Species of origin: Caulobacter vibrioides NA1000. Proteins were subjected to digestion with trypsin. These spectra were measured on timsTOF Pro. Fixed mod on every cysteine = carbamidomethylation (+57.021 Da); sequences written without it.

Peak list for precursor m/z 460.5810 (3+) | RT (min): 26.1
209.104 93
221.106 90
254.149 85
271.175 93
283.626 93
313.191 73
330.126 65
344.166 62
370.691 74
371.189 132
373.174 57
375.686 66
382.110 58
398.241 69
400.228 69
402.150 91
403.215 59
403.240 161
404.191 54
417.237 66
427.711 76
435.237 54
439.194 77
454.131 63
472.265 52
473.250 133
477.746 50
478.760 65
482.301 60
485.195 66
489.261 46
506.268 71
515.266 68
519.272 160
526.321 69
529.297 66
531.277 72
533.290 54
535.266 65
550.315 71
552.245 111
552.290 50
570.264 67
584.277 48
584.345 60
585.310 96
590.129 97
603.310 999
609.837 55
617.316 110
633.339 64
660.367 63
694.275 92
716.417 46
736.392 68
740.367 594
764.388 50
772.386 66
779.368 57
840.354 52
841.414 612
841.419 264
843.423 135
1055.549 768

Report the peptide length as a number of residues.
Length: 13 residues.

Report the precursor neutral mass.
Neutral mass = 3 × (m/z − 1.00728) = 1378.721 Da.

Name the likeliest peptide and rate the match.
- GGPITLTHAEVER	high

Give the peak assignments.
603.310 is y5; 1055.549 is y9; 841.414 is y7; 740.367 is y6; 519.272 is y9-H2O++; 585.310 is y5-H2O; 209.104 is HA internal; 439.194 is THAE internal; 370.691 is y6++; 526.321 is PITLT internal; 633.339 is y11++; 477.746 is y8++; 489.261 is b10++

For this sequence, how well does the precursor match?
The theoretical value, m/z 460.5808, yields a relative error of +0.5 ppm.